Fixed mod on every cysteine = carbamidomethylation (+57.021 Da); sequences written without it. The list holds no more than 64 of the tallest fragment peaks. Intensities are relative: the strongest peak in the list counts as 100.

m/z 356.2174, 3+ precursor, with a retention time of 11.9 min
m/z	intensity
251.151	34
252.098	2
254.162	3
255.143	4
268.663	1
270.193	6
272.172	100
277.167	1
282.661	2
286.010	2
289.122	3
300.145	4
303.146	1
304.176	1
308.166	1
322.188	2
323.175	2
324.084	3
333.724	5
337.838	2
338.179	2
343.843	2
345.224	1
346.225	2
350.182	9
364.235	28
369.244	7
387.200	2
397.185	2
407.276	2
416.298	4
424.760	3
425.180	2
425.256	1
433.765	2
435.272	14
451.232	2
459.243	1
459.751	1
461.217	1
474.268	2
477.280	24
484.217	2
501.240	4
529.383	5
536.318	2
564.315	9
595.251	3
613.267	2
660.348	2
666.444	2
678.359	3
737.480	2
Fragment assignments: y3 +LKR = 416.298, y4 +L = 529.383, y5 +H = 666.444, y5++ = 333.724, y6 +A = 737.480, y6++ = 369.244, y7++ +E = 433.765, y8++ +S = 477.280, y7-H2O++ = 424.760, y7-NH3++ = 425.256
Likeliest peptide: ISEAHLLKR (confidence 99%)
Modified residues: none
Molecular formula: C47H83N15O13
Monoisotopic mass: 1065.6295 Da
Precursor mass error: +0.8 ppm
Explained intensity: 17%
Bond coverage: 6 of 8
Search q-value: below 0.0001
Protein match: FAD-binding FR-type domain-containing protein (MXAN_5336, Q1D1I7)
Residues: 362-370
Taxon: Myxococcus xanthus
Measured neutral mass: 1065.630 Da
Likely co-fragmented peptide: LHLAENDPR [z=3] - b2 = 251.151, y2 = 272.172, b3 = 364.235, y3 = 387.200, b4 = 435.272, y4 = 501.240, b5 = 564.315, b6 = 678.359

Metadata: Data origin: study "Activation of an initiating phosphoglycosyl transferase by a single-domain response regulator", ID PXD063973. organism=Myxococcus xanthus DK 1622. Sample conditions: strain: DK1622 background; material: cells. Enzyme used for proteolysis: trypsin. Measured on Orbitrap Exploris 480 (HCD).